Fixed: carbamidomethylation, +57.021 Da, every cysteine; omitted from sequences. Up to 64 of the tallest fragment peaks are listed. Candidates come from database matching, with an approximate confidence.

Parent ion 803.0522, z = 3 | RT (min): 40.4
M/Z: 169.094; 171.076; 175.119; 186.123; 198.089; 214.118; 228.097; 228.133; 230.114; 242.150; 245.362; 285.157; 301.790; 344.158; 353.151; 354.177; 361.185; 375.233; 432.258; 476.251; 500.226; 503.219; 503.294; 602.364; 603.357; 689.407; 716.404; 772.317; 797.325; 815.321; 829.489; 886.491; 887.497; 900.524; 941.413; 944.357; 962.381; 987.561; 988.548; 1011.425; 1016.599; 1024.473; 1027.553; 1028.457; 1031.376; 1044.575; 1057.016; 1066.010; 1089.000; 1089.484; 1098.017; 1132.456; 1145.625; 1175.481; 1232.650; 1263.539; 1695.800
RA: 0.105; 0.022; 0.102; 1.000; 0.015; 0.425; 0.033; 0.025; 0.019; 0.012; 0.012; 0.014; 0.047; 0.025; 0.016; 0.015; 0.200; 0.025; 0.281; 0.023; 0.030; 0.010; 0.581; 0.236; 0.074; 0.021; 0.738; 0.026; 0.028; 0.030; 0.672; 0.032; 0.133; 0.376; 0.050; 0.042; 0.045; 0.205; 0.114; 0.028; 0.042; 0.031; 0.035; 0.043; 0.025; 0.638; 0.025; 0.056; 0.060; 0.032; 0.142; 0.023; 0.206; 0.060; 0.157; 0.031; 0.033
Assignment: NVFASGHGGNSM(ox)STGSALNVAGSIR
Reliability: 99%
Intensity explained: 82% | Species: Sordaria macrospora | Neutral mass: 2406.135 Da | Order taken from the database: N1-V2, A4-N10, S23-I24
Explained peaks:
* 175.119 = y1
* 186.123 = a2
* 214.118 = b2
* 228.133 = internal LN
* 285.157 = internal NVA
* 344.158 = b3-NH3
* 361.185 = b3
* 375.233 = y3
* 432.258 = y4
* 503.294 = y5
* 602.364 = y6
* 716.404 = y7
* 829.489 = y8
* 900.524 = y9
* 941.413 = b10
* 987.561 = y10
* 1011.425 = b11-NH3
* 1027.553 = y11-NH3
* 1028.457 = b11
* 1044.575 = y11
* 1089.000 = y23-NH3++
* 1145.625 = y12
* 1175.481 = b12
* 1232.650 = y13

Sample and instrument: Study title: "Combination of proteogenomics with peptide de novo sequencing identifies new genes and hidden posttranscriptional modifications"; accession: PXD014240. The origin of the sample is Sordaria macrospora. Sample details: strain: R19027 (wild type); genotype: wild type; genome: PRJNA391581; material: mycelium; time: 7 days; medium: BMM liquid medium; method: trypsin digestion, pH 8. Protein digestion was performed with trypsin.